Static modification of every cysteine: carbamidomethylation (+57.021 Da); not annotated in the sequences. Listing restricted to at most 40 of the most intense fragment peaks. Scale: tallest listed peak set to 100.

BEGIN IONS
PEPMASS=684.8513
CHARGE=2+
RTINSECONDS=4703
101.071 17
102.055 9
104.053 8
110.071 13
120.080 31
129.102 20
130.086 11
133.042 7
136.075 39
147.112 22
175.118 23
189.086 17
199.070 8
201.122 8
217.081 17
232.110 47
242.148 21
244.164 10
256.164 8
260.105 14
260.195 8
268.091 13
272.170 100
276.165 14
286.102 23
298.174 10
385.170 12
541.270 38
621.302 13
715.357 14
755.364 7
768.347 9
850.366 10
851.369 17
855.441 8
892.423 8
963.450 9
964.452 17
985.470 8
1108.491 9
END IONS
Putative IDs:
1. AALQMVVDPGDPR: 99%
Chemical formula: C58H97N17O19S | Monoisotopic mass: 1367.6867 Da | Mass error: +1.0 ppm | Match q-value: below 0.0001
Fragment annotation:
Imm-Q: 101.071
Imm-M: 104.053
y1: 175.118
b3: 256.164
y2: 272.170
y5: 541.270
y7: 755.364
y9: 985.470

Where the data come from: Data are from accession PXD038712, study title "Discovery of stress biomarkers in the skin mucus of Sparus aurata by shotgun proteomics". The sample material stems from Sparus aurata. The sample: material: skin mucus; treatment: hypoxia. Protease: trypsin. Tandem mass spectra were obtained on Q Exactive.